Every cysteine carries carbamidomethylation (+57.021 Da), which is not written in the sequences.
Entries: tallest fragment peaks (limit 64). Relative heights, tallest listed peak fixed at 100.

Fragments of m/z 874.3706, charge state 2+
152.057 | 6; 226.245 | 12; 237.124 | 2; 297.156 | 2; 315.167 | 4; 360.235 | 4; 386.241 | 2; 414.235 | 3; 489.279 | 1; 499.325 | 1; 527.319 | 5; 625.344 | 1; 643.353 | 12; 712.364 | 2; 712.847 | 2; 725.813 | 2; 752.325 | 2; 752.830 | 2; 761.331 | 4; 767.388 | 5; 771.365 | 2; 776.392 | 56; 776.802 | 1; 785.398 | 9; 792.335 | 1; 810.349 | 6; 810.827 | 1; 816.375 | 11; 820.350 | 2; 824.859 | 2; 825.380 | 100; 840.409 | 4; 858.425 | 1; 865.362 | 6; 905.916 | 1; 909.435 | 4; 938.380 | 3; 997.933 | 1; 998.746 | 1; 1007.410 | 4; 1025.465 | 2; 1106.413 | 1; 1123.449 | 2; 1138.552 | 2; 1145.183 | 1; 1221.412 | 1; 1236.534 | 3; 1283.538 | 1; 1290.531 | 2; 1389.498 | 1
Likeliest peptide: KADVLS[Phospho]EDS[Phospho]PGEGRK
ID confidence: firm
Chemical formula: C65H112N20O32P2
Calculated mass: 1746.7227 Da
Measured neutral mass: 1746.727 Da
Order taken from the database: K1-D3, S6-D8, P10-G11, G13-K15
Assigned peaks:
152.057 | 6 <?>; 226.245 | 12 <?>; 237.124 | 2 <?>; 297.156 | 2 <b(3)-H2O>; 315.167 | 4 <b(3)>; 360.235 | 4 <y(3)>; 386.241 | 2 <a(4)>; 414.235 | 3 <b(4)>; 489.279 | 1 <y(4)>; 499.325 | 1 <a(5)>; 527.319 | 5 <b(5)>; 625.344 | 1 <y(6)-H2O>; 643.353 | 12 <y(6)>; 712.364 | 2 <?>; 712.847 | 2 <?>; 725.813 | 2 <y(13)-H3PO4^2>; 752.325 | 2 <b(14)-H3PO4^2>; 752.830 | 2 <b(14)-H3PO4^2 iso1>; 761.331 | 4 <y(14)-H3PO4^2>; 767.388 | 5 <?>; 771.365 | 2 <?>; 776.392 | 56 <?>; 776.802 | 1 <?>; 785.398 | 9 <?>; 792.335 | 1 <y(7)-H2O>; 810.349 | 6 <y(7)>; 810.827 | 1 <?>; 816.375 | 11 <?>; 820.350 | 2 <?>; 824.859 | 2 <?>; 825.380 | 100 <prec-H3PO4^2>; 840.409 | 4 <b(8)-H3PO4>; 858.425 | 1 <?>; 865.362 | 6 <prec-H2O^2>; 905.916 | 1 <?>; 909.435 | 4 <?>; 938.380 | 3 <b(8)>; 997.933 | 1 <?>; 998.746 | 1 <?>; 1007.410 | 4 <b(9)-H3PO4>; 1025.465 | 2 <?>; 1106.413 | 1 <?>; 1123.449 | 2 <y(10)-H3PO4>; 1138.552 | 2 <?>; 1145.183 | 1 <?>; 1221.412 | 1 <y(10)>; 1236.534 | 3 <y(11)-H3PO4>; 1283.538 | 1 <?>; 1290.531 | 2 <b(12)-H3PO4>; 1389.498 | 1 <?>

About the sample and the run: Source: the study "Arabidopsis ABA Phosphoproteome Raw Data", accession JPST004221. The analysed material came from Arabidopsis thaliana. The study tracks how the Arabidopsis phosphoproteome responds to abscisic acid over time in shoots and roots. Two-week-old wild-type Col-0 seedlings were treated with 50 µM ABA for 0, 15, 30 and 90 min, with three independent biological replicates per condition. The sample: strain: Col-0; genotype: wild type; material: shoot; treatment: abscisic acid (ABA); dose: 50 µM; time: 90 min; extract: phosphopeptide enrichment (HAMMOC). Proteolytic enzyme: trypsin. Fragment spectra were generated by HCD and measured on Q Exactive.